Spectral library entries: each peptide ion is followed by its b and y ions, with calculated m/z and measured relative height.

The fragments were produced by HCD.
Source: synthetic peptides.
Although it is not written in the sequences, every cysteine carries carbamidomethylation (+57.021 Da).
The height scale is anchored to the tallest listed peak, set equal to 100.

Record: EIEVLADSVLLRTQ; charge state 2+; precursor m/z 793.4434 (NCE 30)
1002.558|100% = y9
1115.642|67% = y10
372.177|63% = b3
931.521|57% = y8
816.494|44% = y7
404.225|42% = y3
147.076|41% = y1
471.245|35% = b4
630.393|34% = y5
243.134|25% = b2
517.309|23% = y4
1214.710|22% = y11
729.462|16% = y6
248.124|15% = y2
1343.753|13% = y12
584.329|12% = b5
1338.763|10% = b12
655.366|3% = b6

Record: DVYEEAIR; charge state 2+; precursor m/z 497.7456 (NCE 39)
780.389|100% = y6
488.283|68% = y4
617.325|65% = y5
175.119|45% = y1
359.240|31% = y3
215.103|19% = b2
288.203|9% = y2
378.166|1% = b3

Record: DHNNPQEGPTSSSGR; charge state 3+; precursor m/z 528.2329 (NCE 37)
481.179|100% = b4
493.237|63% = y5
748.358|61% = y8
691.337|58% = y7
594.284|54% = y6
253.093|40% = b2
877.401|33% = y9
289.620|32% = b5++
406.204|31% = y4
346.172|23% = y7++
367.136|23% = b3
706.290|14% = b6
319.172|12% = y3
578.232|11% = b5
175.119|7% = y1
892.354|7% = b8
232.140|5% = y2
418.170|5% = b7++
835.333|5% = b7
353.649|4% = b6++
551.760|2% = y11++
446.681|1% = b8++
1005.460|1% = y10

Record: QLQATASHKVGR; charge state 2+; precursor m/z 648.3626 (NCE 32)
926.517|100% = y9
1054.575|100% = y10
855.480|81% = y8
754.432|66% = y7
683.395|49% = y6
242.150|35% = b2
527.791|34% = y10++
232.140|32% = y2
370.208|23% = b3
459.304|23% = y4
584.333|23% = y11++
331.209|22% = y3
596.363|22% = y5
428.243|10% = y8++
1167.659|10% = y11
463.762|8% = y9++
175.119|6% = y1

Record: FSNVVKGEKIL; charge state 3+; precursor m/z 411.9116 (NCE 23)
543.830|100% = y10++
500.314|33% = y9++
235.108|11% = b2
132.102|8% = y1
245.186|8% = y2
559.345|8% = y5
344.224|6% = y6++
443.292|6% = y8++
687.440|6% = y6
393.758|5% = y7++
448.219|5% = b4
786.508|5% = y7
349.151|4% = b3
373.281|2% = y3
551.816|2% = b10++
495.274|1% = b9++
547.287|1% = b5
885.577|1% = y8

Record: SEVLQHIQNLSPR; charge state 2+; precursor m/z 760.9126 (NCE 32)
964.532|100% = y8
316.150|92% = b3
217.082|70% = b2
827.473|70% = y7
714.389|65% = y6
1092.591|60% = y9
359.204|30% = y3
482.770|30% = y8++
586.331|30% = y5
694.352|30% = b6
1205.675|27% = y10
272.172|25% = y2
429.234|20% = b4
652.875|20% = y11++
175.119|18% = y1
603.341|18% = y10++
807.436|15% = b7
557.293|10% = b5
1049.537|8% = b9

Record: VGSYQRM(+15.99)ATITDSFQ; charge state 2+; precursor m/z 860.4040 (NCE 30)
147.076|100% = y1
294.145|76% = y2
1123.556|53% = b10
1010.472|24% = b9
1339.631|22% = b12
670.319|19% = b12++
597.251|18% = y5
1426.663|18% = b13
505.740|17% = b9++
1224.604|17% = b11
909.425|16% = b8
713.835|14% = b13++
381.177|13% = y3
612.806|11% = b11++
691.352|10% = b6
562.282|9% = b10++
1573.732|9% = b14
496.204|6% = y4
244.129|5% = b3
838.388|5% = b7
710.336|4% = y6
157.097|3% = b2
455.216|3% = b8++
535.251|3% = b5
1313.615|3% = y11
787.369|2% = b14++
882.420|2% = y8
1185.557|2% = y10
811.383|1% = y7

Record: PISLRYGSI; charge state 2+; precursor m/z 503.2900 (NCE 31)
795.436|100% = y7
908.520|30% = y8
211.144|10% = b2
708.404|7% = y6
595.320|4% = y5
298.176|3% = b3
132.102|2% = y1
219.134|2% = y2
787.446|2% = b7
874.478|2% = b8
437.743|1% = b8++
567.361|1% = b5

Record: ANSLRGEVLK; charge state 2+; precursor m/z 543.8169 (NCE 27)
940.521|100% = b9
827.437|78% = b8
147.113|68% = y1
260.197|35% = y2
728.369|32% = b7
359.265|14% = y3
508.298|12% = y9++
186.087|8% = b2
451.277|8% = y8++
901.547|8% = y8
414.222|6% = b8++
545.329|6% = y5
542.305|5% = b5
364.688|4% = b7++
701.430|4% = y6
273.119|3% = b3
470.764|3% = b9++
814.515|2% = y7
1015.589|1% = y9

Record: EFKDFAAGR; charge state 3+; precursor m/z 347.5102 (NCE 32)
303.178|100% = y3
232.140|37% = y2
175.119|32% = y1
374.215|25% = y4
636.310|8% = y6
521.283|6% = y5
520.240|2% = b4
152.092|1% = y3++

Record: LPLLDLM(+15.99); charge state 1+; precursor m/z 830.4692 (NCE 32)
552.339|100% = b5
324.228|94% = b3
211.144|66% = b2
279.137|32% = y2
166.053|31% = y1
437.312|31% = b4
717.385|29% = y6
507.248|22% = y4
665.423|18% = b6
394.164|10% = y3

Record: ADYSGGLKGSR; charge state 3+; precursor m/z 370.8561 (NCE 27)
381.217|100% = y8++
462.749|93% = y9++
520.262|53% = y10++
761.426|44% = y8
337.701|38% = y7++
674.394|38% = y7
319.172|23% = y3
187.071|20% = b2
447.267|20% = y4
617.373|10% = y6
309.190|7% = y6++
560.352|6% = y5
175.119|4% = y1
224.137|2% = y4++
262.151|2% = y2
280.679|2% = y5++

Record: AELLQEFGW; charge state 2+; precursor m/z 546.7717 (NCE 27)
262.119|100% = y2
205.097|81% = y1
314.171|74% = b3
201.087|41% = b2
538.230|25% = y4
409.187|21% = y3
684.356|21% = b6
427.255|17% = b4
666.288|15% = y5
555.314|13% = b5
888.446|13% = b8